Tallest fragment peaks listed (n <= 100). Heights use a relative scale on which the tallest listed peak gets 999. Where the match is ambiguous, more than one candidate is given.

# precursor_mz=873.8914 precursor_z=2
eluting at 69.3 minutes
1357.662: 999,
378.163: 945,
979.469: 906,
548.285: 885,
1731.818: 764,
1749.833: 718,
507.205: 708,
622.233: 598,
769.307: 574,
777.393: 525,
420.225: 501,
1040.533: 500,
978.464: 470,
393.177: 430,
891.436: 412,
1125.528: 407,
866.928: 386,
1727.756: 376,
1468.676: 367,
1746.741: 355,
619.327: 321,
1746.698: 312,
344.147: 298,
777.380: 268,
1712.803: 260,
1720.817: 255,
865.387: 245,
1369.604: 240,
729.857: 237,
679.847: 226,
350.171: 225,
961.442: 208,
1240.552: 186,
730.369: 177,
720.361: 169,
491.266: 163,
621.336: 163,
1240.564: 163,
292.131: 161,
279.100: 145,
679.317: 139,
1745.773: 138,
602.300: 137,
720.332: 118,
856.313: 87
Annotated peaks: y3 at 420.225; y4 at 491.266; y5 at 548.285; y6 at 619.327; y7 at 720.361; y8 at 777.393; y9 at 891.436; y10 at 978.464; y11 at 1125.528; y12 at 1240.564; y13 at 1369.604; y14 at 1468.676; b2 at 279.100; b3 at 378.163; b4 at 507.205; b5 at 622.233; b6 at 769.307; y6-NH3 at 602.300; y10-NH3 at 961.442; a3 at 350.171; precursor-NH3++ at 865.387; internal-VED at 344.147
Proposed peptides: {"[Formyl]-SYVEDFSNGTAGALC[Carbamidomethyl]K": "80%", "S[Formyl]YVEDFSNGTAGALC[Carbamidomethyl]K": "10%"}
Same sequence; the site is what is uncertain.
Protein: Capsid and scaffold protein (A0A6M4B771)
Location: 356-371
Neutral mass: 1745.768 Da

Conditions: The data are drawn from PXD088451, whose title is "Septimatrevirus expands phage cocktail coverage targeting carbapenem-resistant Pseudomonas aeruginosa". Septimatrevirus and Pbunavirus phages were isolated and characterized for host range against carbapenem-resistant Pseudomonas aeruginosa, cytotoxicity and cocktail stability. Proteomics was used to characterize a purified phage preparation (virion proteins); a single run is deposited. For digestion, trypsin was used. Analysis was carried out on timsTOF HT.